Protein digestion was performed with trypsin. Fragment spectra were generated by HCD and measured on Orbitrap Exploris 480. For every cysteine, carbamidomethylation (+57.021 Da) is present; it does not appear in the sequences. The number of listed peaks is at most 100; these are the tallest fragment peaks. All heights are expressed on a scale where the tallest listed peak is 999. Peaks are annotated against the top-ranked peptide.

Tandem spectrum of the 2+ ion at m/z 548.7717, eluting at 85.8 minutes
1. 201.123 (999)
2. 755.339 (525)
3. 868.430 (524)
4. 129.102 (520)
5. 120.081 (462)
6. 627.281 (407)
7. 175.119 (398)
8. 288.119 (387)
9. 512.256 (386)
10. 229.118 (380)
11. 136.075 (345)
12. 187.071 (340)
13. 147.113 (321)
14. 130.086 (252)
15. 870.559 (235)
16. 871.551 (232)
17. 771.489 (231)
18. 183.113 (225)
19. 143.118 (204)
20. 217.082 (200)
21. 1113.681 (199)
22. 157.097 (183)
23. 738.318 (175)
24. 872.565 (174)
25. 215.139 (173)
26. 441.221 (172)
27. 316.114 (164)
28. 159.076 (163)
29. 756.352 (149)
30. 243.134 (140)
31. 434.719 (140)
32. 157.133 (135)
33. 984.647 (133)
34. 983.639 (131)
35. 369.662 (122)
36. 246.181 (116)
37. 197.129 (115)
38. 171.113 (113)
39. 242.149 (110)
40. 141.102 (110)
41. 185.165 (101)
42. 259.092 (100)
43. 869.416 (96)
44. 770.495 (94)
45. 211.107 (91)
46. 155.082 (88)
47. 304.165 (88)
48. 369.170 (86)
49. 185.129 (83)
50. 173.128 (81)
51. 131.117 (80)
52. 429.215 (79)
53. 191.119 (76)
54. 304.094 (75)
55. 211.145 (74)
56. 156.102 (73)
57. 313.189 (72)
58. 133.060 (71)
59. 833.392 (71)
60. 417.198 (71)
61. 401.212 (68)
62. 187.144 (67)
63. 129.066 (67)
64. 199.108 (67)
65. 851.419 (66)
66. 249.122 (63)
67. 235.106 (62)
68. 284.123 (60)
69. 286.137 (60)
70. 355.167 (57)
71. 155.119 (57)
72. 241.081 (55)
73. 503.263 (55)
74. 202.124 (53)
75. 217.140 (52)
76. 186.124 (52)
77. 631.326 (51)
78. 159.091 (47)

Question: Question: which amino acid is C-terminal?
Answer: The residue is arginine (R).

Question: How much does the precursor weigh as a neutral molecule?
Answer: 1095.529 Da, the result of (m/z minus 1.00728) times 2.

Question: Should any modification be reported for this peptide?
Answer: No reportable modification.

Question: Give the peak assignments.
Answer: a2 (201.123); y6 (755.339); y7 (868.430); y5 (627.281); y1 (175.119); y4 (512.256); b2 (229.118); y6-NH3 (738.318); y3 (441.221); y7^2 (434.719); y6-NH3^2 (369.662); b2-H2O (211.107); y2 (304.165); y6-H2O^2 (369.170)

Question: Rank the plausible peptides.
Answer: EVLQDAHER
Reliability: secure, 99%